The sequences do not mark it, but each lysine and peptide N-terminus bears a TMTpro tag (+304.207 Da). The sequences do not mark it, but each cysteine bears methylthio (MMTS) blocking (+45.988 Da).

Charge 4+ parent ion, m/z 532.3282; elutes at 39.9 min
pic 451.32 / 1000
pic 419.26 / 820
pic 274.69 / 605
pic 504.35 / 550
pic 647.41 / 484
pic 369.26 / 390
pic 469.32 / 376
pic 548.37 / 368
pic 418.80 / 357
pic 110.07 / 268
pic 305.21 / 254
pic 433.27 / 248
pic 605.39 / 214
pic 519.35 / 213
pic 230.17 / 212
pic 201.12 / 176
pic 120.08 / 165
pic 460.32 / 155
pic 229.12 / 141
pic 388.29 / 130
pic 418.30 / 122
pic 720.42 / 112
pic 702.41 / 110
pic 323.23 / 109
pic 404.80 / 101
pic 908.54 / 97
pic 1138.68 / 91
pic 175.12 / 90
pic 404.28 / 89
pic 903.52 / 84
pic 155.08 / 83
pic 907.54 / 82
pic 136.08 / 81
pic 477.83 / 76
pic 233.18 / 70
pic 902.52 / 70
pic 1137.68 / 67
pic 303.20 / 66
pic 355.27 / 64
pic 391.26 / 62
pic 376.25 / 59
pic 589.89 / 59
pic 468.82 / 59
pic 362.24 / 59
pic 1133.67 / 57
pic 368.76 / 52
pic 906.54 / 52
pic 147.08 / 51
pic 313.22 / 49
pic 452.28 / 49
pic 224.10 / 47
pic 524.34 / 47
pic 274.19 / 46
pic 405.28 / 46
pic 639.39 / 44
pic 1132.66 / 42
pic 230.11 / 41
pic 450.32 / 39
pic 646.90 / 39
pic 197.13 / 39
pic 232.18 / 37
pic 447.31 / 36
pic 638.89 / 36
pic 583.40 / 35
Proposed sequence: KVTQLDLDGPK
ID confidence: 99%
Molecular formula: C77[13C]21H167N17[15N]6O27
Calculated mass: 2125.2928 Da
Precursor error: -4.3 ppm
Bonds covered: 9 of 10
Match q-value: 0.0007
Source protein: 28 kDa heat- and acid-stable phosphoprotein (PDAP1, Q13442)
Taxon: Homo sapiens
Measured neutral mass: 2125.284 Da
Residues the ladder does not order: Q4-L5
Fragment ions:
- 155.08: int GP
- 201.12: int VT
- 229.12: int LD
- 230.11: int TQ
- 274.69: y2^2
- 303.20: y3^2
- 305.21: whole tag
- 369.26: b1^2
- 418.80: b2^2
- 451.32: y1
- 460.32: b3-18^2
- 469.32: b3^2
- 524.34: b4-18^2
- 548.37: y2
- 589.89: b5^2
- 605.39: y3
- 638.89: b6-17^2
- 639.39: b6-17^2 iso1
- 647.41: b6^2
- 702.41: y4-18
- 720.42: y4

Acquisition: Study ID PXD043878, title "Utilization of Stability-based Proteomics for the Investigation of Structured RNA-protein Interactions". Sample from Homo sapiens. Sample conditions: strain: LNCaP; material: nuclear lysate. Digestion of the proteins employed trypsin. Peptides were fragmented with HCD and the spectra were recorded on Orbitrap Exploris 480.